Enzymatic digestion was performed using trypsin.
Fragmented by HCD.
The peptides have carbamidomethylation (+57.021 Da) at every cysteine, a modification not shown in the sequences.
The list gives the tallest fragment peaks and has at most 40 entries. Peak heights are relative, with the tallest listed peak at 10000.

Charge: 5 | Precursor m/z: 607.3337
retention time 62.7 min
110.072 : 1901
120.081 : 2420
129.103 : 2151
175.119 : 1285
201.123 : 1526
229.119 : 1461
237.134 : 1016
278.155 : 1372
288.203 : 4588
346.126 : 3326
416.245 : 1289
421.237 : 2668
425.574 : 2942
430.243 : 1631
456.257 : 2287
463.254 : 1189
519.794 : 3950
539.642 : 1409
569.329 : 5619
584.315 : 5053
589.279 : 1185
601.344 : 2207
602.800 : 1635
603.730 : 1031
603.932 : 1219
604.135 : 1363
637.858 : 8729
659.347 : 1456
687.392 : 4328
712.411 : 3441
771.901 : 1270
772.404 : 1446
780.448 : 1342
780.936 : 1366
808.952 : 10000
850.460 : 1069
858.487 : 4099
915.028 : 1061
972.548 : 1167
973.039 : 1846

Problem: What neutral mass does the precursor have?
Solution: The calculation (m/z − 1.00728) × 5 returns 3031.632 Da.

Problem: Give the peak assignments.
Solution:
- y(1)+, 175.12
- y(2)+, 288.20
- y(7)++, 463.25
- y(8)++, 519.79
- y(9)++, 569.33
- y(10)++, 637.86
- y(10)+++, 425.57
- y(11)++, 687.39
- y(13)++, 780.45
- y(14)++, 808.95
- y(14)+++, 539.64
- y(15)++, 858.49
- y(16)++, 915.03
- y(17)++, 972.55
- b(4)+, 456.26
- b(5)+, 584.32
- b(6)+, 712.41
- b(7)++, 430.24
- b(10)++, 602.80
- b(11)++, 659.35
- b(7)-H2O++, 421.24
- b(14)-H2O++, 771.90
- precursor-H2O^5, 603.73
- precursor-NH3^5, 603.93
- int(LS), 201.12
- int(EV), 229.12
- int(VH), 237.13
- int(TED), 346.13
- immonium H, 110.07
- immonium F, 120.08
- precursor-NH3^5 13C, 604.14
- b(14)-H2O++ 13C, 772.40

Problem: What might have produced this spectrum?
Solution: AREVQKFTEDLVGSVVHVLSHRQELR
How sure: confident, 99%